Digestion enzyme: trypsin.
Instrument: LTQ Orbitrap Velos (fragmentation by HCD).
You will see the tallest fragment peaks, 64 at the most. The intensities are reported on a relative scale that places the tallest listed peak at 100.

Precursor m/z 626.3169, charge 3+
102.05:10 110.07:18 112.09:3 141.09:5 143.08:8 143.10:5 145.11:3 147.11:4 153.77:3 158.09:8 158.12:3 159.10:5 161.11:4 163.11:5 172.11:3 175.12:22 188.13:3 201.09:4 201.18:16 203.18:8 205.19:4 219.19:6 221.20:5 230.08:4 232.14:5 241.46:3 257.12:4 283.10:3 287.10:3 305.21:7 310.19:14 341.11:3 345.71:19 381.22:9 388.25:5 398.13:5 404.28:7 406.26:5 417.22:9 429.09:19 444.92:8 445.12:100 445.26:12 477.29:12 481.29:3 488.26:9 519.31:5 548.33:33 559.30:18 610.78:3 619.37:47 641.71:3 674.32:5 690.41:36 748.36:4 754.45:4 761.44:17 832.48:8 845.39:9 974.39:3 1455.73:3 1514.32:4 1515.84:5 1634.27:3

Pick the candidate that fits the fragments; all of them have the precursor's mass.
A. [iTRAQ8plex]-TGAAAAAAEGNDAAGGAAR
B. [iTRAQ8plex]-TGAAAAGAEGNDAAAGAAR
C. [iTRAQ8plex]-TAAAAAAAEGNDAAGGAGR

The answer is C, [iTRAQ8plex]-TAAAAAAAEGNDAAGGAGR.

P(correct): 99%
Assigned peaks: 175.12 y1+; 232.14 y2+; 417.22 y5+; 488.26 y6+; 559.30 y7+; 674.32 y8+; 845.39 y10+; 406.26 b1+; 477.29 b2+; 548.33 b3+; 619.37 b4+; 690.41 b5+; 761.44 b6+; 832.48 b7+; 158.09 y1-NH3+; 257.12 int(AAGG); 287.10 int(GND); 102.05 E immonium; 112.09 R-NH3 immonium; 305.21 intact tag